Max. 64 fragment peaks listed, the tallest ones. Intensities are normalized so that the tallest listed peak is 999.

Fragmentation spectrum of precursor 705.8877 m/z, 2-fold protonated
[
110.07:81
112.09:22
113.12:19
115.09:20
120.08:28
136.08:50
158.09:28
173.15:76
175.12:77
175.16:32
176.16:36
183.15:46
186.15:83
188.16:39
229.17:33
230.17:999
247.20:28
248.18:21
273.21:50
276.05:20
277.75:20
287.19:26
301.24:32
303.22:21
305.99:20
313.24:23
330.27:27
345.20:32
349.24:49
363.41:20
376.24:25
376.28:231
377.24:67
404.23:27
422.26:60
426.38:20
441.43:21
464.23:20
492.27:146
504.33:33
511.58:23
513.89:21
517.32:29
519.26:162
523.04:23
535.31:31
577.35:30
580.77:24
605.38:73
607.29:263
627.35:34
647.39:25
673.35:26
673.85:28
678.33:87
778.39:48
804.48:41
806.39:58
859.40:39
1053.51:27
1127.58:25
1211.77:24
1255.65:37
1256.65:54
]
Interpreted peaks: y1 376.28; y2 504.33; y3 605.38; y5 804.48; b1 377.24; b2 492.27; b3 607.29; b4 678.33; b5 806.39; a1 349.24; a5 778.39; immonium F 120.08; intact tag 230.17
Potential peptides: {"[TMT6plex]-FDDAQTQK[TMT6plex]": "almost certain, 99%"}
Monoisotopic mass: 1409.7556 Da | Mass error: +3.7 ppm | Bonds covered: 7 of 7 | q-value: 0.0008

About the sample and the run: Species: Lathyrus oleraceus subsp. oleraceus. Yellow pea seeds were treated with radio frequency processing and the protein isolate was analysed by TMT-labelled global proteomics. Runs are fractions of two TMT plexes; the mixed conditions are labelled within each run. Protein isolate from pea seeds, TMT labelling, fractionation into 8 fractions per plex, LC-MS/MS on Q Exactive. Sample conditions: material: seed protein isolate. The peptides come from proteins digested with trypsin. How were the spectra acquired? On Q Exactive, using HCD.